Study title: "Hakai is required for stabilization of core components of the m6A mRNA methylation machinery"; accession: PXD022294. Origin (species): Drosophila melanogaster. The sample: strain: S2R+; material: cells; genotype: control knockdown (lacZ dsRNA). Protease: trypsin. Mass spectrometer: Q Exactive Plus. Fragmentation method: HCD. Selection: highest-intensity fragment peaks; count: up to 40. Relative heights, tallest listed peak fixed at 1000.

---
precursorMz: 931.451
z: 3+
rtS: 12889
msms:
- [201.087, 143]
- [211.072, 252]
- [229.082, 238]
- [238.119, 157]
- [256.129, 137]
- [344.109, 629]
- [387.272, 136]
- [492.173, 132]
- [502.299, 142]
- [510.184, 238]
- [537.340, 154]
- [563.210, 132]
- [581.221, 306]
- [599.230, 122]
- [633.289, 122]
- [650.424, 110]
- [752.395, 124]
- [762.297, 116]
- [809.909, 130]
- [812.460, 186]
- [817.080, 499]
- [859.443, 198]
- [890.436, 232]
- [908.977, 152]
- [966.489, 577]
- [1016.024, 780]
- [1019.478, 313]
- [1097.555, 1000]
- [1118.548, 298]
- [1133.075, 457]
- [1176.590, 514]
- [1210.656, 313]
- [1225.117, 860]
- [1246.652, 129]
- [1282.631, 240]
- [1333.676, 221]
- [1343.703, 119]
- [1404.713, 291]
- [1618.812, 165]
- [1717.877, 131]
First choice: (ac)-ADDPSAYVDVVDVASKVESWDDLVR 85%
Mods: acetylation on the N-terminus | Theoretical neutral mass: 2791.3188 Da | Species: Drosophila melanogaster
Marked peaks: 201.087 is a2+; 211.072 is b2-H2O+; 229.082 is b2+; 238.119 is internal-PSA-H2O; 256.129 is internal-PSA; 344.109 is b3+; 387.272 is y3+; 502.299 is y4+; 510.184 is b5-H2O+; 581.221 is b6-H2O+; 599.230 is b6+; 633.289 is internal-PSAYVD; 752.395 is y13++; 762.297 is b7+; 809.909 is y14++; 817.080 is y22+++; 859.443 is y15++; 890.436 is y7+; 908.977 is y16++; 966.489 is y17++; 1016.024 is y18++; 1019.478 is y8+; 1097.555 is y19++; 1118.548 is y9+; 1133.075 is y20++; 1176.590 is y21++; 1225.117 is y22++; 1246.652 is y10+; 1282.631 is y23++; 1333.676 is y11+; 1404.713 is y12+; 1618.812 is y14+; 1717.877 is y15+